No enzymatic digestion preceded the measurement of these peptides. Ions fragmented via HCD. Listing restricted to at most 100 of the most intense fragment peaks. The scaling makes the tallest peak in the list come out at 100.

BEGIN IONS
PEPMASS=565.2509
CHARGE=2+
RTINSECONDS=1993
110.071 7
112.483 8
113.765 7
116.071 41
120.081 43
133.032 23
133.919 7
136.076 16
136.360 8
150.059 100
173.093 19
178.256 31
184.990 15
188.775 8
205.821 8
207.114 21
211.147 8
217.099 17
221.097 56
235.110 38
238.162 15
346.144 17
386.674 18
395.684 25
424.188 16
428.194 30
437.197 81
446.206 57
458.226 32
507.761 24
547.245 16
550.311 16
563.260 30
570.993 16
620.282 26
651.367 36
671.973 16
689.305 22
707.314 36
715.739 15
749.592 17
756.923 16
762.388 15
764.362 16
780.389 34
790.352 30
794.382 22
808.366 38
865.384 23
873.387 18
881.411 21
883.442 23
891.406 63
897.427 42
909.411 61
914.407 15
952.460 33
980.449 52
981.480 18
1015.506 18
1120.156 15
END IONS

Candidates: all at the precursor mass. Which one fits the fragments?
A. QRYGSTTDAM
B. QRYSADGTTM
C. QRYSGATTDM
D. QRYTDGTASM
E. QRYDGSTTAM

E: QRYDGSTTAM.

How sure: very strong, 99%
Annotation: 136.076 is Imm-Y | 150.059 is y1 | 221.097 is y2 | 395.684 is b7-H2O++ | 446.206 is b8-H2O++ | 563.260 is b4 | 620.282 is b5 | 689.305 is b6-H2O | 707.314 is b6 | 790.352 is b7-H2O | 808.366 is b7 | 881.411 is a8 | 891.406 is b8-H2O | 909.411 is b8 | 980.449 is b9